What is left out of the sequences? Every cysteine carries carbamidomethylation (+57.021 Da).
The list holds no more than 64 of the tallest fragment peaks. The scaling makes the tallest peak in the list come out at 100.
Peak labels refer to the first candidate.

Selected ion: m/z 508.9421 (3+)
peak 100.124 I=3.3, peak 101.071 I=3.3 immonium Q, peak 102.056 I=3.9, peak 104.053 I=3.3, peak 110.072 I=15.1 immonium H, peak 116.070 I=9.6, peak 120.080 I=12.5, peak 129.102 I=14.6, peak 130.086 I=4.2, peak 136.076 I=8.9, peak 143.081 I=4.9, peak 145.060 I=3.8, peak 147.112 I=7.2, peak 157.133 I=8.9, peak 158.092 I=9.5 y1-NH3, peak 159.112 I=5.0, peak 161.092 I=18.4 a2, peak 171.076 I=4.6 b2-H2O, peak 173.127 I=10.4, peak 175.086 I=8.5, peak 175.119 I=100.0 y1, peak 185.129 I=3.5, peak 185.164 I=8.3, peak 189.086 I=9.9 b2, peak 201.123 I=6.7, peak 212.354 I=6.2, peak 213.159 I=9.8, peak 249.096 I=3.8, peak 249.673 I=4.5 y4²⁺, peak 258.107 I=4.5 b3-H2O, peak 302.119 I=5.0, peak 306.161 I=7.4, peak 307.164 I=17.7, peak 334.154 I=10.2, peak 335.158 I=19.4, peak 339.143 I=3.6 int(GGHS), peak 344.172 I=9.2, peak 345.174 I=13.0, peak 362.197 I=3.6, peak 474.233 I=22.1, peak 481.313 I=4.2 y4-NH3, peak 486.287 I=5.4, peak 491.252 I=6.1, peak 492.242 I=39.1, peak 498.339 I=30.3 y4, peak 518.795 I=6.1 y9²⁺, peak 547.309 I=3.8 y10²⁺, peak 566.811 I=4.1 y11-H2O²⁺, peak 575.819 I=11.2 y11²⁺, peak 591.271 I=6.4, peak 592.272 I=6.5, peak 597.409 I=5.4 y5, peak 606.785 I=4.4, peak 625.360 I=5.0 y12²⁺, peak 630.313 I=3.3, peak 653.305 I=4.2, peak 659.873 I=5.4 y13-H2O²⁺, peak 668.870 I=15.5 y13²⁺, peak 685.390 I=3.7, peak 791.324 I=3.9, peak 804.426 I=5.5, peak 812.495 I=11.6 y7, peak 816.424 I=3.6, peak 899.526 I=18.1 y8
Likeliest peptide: TSSVGGHSSQVPLLR
Assignment confidence: confident, 99%
Modifications: none
Chemical formula: C64H109N21O22
Monoisotopic mass: 1523.8056 Da
Matched intensity: 46%
Backbone bonds with an ion: 10 of 14
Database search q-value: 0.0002
From protein: Lipolysis-stimulated lipoprotein receptor (Lsr, Q99KG5)
Order taken from the database: T1-S2, S9-Q10, P12-L14

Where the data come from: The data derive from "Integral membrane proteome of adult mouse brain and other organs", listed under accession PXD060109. Organism of origin: Mus musculus. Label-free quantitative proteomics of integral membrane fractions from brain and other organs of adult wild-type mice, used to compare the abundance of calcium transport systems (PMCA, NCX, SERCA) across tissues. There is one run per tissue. Recorded for this sample: genotype: wild type; material: kidney; extract: integral membrane fraction (carbonate-extracted); time: adult. Proteins were subjected to digestion with trypsin.